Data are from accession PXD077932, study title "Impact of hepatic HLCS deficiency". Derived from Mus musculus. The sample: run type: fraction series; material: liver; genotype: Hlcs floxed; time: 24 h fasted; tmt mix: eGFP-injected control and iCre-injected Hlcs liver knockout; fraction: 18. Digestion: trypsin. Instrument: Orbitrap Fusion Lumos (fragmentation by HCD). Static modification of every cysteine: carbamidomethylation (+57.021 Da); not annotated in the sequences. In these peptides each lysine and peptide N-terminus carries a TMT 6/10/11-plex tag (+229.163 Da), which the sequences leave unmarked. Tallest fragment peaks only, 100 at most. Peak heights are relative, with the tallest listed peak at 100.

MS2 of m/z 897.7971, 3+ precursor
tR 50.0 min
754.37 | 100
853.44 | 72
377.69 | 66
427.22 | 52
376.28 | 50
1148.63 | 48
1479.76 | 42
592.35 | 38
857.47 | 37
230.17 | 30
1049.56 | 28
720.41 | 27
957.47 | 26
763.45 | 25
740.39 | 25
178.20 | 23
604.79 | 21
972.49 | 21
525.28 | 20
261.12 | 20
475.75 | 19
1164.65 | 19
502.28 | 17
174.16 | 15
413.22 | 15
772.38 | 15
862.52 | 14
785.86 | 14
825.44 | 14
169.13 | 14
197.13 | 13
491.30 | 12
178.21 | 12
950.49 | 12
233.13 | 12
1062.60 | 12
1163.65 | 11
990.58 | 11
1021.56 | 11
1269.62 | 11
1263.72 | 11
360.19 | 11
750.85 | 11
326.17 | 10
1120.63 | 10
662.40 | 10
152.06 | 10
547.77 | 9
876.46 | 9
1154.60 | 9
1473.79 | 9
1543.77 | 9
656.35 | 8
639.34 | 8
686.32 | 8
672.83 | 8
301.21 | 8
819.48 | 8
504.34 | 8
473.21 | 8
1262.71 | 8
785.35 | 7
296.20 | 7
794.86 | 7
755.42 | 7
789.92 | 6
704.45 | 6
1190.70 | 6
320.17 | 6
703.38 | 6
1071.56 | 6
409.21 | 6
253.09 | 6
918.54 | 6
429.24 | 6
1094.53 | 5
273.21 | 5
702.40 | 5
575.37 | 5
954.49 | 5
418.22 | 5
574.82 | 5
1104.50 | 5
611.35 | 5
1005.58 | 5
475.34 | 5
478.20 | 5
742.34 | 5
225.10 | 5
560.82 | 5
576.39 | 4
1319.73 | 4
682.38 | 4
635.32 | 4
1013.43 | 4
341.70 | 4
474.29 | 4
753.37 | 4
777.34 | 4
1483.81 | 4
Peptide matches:
* GSQHDVPVVPLDM(ox)VDHQTDK: 99%
Modifications: oxidation on M13 | Monoisotopic mass: 2690.3740 Da | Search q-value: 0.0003 | Organism: Mus musculus | Neutral mass: 2690.369 Da
Identified fragments:
- int(VP-CO), 169.13
- int(VP), 197.13
- int(HD-CO), 225.10
- intact tag, 230.17
- int(HD), 253.09
- int(VPV), 296.20
- b4++, 320.17
- int(PLD), 326.17
- y1+, 376.28
- b5++, 377.69
- b6-H2O++, 418.22
- b6++, 427.22
- y5++, 429.24
- int(PLDM(ox)), 473.21
- a3+, 474.29
- b7++, 475.75
- y2+, 491.30
- b3+, 502.28
- b8++, 525.28
- b9++, 574.82
- y3+, 592.35
- a4+, 611.35
- b4+, 639.34
- y4-H2O+, 702.40
- y4-NH3+, 703.38
- y4+, 720.41
- y11-CH4SO++, 740.39
- b5+, 754.37
- y11++, 772.38
- a6+, 825.44
- b6+, 853.44
- y5+, 857.47
- p-CH4SO+++, 876.46
- b7+, 950.49
- y6-H2O+, 954.49
- y6+, 972.49
- a8+, 1021.56
- b8+, 1049.56
- y7+, 1071.56
- a9+, 1120.63
- b9+, 1148.63
- y8-CH4SO+, 1154.60
- y9-CH4SO+, 1269.62
- b12+, 1473.79
- y11-CH4SO+, 1479.76
- y11+, 1543.77
Probably mixed in: APEEVSDHNYESIQVTSAQK [z=3] - y2+ 504.34, y3+ 575.37, b4+ 656.35, y4+ 662.40, b5+ 755.42, y5+ 763.45, y6+ 862.52, b7+ 957.47, y7+ 990.58, b8+ 1094.53, y9+ 1190.70, y10+ 1319.73